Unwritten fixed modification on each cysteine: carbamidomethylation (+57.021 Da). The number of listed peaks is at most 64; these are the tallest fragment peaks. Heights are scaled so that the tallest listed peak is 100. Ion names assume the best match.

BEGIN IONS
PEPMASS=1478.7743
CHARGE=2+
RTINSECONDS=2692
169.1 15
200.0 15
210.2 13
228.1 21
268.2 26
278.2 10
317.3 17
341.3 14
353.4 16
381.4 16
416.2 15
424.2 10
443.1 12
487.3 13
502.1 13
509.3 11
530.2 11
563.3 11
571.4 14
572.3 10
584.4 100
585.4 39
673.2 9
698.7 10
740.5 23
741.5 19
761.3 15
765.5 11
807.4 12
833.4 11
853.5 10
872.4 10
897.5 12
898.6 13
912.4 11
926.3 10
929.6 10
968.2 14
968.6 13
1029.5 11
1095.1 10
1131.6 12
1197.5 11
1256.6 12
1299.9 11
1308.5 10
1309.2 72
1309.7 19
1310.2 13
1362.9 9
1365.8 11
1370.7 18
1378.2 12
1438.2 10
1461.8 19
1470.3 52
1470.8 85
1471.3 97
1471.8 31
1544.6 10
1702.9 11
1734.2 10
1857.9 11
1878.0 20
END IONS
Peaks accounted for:
ion	m/z
y3+	317.3
y4+	416.2
y5+	487.3
y6+	584.4
y8+	740.5
y9+	853.5
b2+	228.1
b3+	341.3
y25-H2O++	1299.9
b2-H2O+	210.2
b9-NH3+	968.6
a5+	509.3
y6+ isotope	585.4
Peptide: QVIPVATYLDGEYDHSDVTIGVPAVIGK
How sure: fairly high
Also possible: -
Formula: C134H210N32O43
Precursor error: +3.8 ppm
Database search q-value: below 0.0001
From protein: Malate dehydrogenase (mdh, A9A450)
Location: 242-269
Organism: Nitrosopumilus maritimus
Measured neutral mass: 2955.534 Da

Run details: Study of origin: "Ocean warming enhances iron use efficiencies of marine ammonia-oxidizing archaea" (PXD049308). The sample was prepared from Nitrosopumilus maritimus SCM1. Sample conditions: strain: SCM1; material: whole cells; medium: trace metal clean medium with 1 mM ammonia. Proteins were cut into peptides with trypsin. Spectra from Orbitrap Fusion. The fragment scans are low resolution (about ±0.5 m/z).